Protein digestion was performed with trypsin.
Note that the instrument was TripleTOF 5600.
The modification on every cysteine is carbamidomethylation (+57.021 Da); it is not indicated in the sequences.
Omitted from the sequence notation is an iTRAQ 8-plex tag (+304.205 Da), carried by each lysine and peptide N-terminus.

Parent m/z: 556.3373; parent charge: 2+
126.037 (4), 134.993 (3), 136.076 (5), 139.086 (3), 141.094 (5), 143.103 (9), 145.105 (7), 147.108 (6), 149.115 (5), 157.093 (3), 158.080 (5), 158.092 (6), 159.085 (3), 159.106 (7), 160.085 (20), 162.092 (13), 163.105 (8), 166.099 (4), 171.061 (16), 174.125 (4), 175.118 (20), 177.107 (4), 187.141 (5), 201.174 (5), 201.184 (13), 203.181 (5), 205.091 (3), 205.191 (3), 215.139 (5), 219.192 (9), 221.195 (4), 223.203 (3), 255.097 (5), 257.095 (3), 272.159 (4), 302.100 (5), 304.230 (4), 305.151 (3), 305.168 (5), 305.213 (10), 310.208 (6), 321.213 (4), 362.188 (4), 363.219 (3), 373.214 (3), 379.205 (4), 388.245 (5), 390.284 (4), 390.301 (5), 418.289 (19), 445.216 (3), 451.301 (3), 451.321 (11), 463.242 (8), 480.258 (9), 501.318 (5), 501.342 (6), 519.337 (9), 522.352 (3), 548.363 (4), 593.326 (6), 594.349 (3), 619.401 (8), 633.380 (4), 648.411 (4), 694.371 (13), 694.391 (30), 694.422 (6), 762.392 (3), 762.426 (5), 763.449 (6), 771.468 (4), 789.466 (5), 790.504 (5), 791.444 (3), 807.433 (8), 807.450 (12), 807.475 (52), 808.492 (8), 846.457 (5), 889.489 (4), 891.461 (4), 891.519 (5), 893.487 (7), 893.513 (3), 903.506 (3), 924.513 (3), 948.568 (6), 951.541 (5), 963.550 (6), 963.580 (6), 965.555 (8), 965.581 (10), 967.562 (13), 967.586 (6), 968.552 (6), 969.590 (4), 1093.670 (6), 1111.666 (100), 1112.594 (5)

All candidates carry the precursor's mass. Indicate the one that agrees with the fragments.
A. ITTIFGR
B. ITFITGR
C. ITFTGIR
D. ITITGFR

The answer is D, ITITGFR. Matched b and y ions: 5 for A, 4 for B, 4 for C and 7 for D.

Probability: 0.99
Fragment annotation:
- y1-NH3, 158.092
- y1, 175.118
- whole tag, 305.213
- y3-NH3, 362.188
- y3, 379.205
- a1, 390.301
- b1, 418.289
- y4, 480.258
- b2-H2O, 501.342
- b2, 519.337
- y5, 593.326
- y6, 694.391
- b5, 790.504
- p, 1111.666